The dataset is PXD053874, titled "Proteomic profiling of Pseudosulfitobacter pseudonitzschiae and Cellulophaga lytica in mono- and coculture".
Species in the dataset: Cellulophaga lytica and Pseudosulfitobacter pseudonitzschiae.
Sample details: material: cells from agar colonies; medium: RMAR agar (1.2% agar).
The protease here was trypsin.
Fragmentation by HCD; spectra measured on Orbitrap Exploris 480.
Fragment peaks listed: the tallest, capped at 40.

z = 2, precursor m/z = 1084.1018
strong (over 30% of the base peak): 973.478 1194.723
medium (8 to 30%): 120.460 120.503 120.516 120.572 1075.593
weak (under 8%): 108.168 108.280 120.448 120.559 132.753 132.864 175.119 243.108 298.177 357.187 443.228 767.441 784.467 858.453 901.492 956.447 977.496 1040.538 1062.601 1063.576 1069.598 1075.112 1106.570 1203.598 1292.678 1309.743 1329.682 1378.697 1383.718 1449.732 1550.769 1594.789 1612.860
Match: RAESGMIIDPVTLPLNSVVR, fairly confident
PTMs: none; Formula: C94H163N27O29S; Theoretical neutral mass: 2166.1831 Da; Mass error: +2.8 ppm; Intensity explained: 67%; Taxon: Cellulophaga lytica
Fragment annotation: y1 175.119, y7 784.467, y11 1194.723, y12 1309.743, b3 357.187, b8 858.453, b9 973.478, b13 1383.718, y7-NH3 767.441, b9-NH3 956.447, precursor-NH3(2+) 1075.593, internal-PVT 298.177